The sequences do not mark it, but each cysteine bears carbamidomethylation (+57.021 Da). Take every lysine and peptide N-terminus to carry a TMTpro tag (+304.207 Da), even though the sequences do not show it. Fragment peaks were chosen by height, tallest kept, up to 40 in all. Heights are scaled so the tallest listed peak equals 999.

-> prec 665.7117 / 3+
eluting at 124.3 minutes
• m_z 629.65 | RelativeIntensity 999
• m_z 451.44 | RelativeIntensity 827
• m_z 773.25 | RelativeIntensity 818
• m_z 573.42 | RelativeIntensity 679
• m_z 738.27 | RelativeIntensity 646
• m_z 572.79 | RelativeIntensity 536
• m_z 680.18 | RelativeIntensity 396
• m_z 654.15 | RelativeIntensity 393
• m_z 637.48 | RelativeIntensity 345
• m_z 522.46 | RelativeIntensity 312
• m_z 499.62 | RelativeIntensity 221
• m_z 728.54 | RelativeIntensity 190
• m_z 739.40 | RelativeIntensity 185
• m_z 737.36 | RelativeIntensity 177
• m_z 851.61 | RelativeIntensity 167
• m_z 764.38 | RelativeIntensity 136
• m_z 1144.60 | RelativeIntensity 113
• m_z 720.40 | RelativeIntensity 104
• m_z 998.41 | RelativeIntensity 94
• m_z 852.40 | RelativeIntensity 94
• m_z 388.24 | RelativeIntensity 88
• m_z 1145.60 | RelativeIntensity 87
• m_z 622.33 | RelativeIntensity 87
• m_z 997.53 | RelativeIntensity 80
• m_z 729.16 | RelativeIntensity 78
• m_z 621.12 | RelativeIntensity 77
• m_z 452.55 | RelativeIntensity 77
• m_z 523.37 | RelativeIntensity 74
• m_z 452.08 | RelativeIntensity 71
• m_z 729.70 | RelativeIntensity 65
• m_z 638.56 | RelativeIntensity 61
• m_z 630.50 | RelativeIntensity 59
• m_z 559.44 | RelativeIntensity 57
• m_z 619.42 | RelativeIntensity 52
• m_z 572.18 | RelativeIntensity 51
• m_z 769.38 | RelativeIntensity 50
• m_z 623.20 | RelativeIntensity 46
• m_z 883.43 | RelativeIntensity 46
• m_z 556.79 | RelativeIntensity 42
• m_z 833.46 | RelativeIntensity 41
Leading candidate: VAFFNNFLTDAK
P(correct): 99%
PTMs: only the fixed ones; Elemental formula: C82[13C]14H145N17[15N]4O24; Calculated monoisotopic mass: 1994.1122 Da; Mass error: +0.5 ppm; Intensity explained: 79%; Backbone bonds with an ion: 9 of 11; Precursor neutral mass: 1994.113 Da; Peptide ends: one end was not made by the enzyme
Fragment assignments: 451.44 is y1 | 522.46 is y2 | 637.48 is y3 | 738.27 is y4 | 851.61 is y5 | 998.41 is y6 | 556.79 is y7²⁺ | 622.33 is b3 | 769.38 is b4 | 883.43 is b5 | 997.53 is b6 | 1144.60 is b7 | 572.79 is b7²⁺ | 629.65 is b8²⁺ | 680.18 is b9²⁺ | 737.36 is b10²⁺ | 773.25 is b11²⁺ | 619.42 is y3-H2O | 720.40 is y4-H2O | 833.46 is y5-H2O | 728.54 is b10-H2O²⁺ | 499.62 is b6²⁺ or y6²⁺ | 764.38 is b11-H2O²⁺ or b11-NH3²⁺ | 523.37 is y2 isotope | 623.20 is b3 isotope | 638.56 is y3 isotope | 739.40 is y4 isotope | 1145.60 is b7 isotope

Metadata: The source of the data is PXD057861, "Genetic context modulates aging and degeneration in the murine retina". Sample source (organism): Mus musculus. Sample conditions: material: retina; mixed conditions: nine mouse strains at 4, 12 and 18 months, both sexes, plus pooled carrier channel. The protease here was trypsin. The spectra come from Orbitrap Eclipse, and fragmentation was by CID. Fragment m/z values are accurate only to about 0.5.